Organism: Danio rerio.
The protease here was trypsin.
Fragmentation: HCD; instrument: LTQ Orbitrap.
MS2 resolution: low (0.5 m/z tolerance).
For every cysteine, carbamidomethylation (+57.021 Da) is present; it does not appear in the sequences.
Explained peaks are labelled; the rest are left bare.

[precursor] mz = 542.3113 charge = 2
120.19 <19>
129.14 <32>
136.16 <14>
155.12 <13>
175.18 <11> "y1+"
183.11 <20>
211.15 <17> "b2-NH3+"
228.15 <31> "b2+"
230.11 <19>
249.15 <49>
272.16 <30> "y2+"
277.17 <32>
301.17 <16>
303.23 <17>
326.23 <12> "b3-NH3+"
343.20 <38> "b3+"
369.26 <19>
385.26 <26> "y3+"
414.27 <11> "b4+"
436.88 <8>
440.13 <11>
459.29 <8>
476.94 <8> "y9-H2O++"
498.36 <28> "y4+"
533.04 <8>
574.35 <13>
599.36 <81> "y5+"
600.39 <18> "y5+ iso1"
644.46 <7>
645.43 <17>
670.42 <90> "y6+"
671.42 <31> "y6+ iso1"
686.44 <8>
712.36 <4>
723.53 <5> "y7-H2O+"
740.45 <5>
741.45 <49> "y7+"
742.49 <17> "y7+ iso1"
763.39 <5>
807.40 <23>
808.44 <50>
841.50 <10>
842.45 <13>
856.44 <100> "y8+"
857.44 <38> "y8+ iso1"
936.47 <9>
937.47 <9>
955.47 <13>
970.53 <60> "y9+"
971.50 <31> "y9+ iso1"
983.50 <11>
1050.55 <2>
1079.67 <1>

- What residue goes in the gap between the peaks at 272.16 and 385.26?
  Measured gap 113.10 versus residue mass 113.08: a match to leucine or isoleucine (L/I).

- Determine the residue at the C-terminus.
  Arginine, i.e. R.

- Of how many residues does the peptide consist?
  The peptide has 10 residues.

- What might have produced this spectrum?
  INDAATILPR (high, 99%)

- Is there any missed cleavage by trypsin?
  The peptide contains none.

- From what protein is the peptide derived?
  Vitellogenin 2 (vtg2, Q1MTC4), residues 651 to 660 (not unique: other genes encoding it, 6).

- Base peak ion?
  Peak m/z 856.44 -> y8+: the last 8 residues (DAATILPR), charge 1+.

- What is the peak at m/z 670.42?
  It is y6+ at m/z 670.42: the last 6 residues (ATILPR), charge 1+.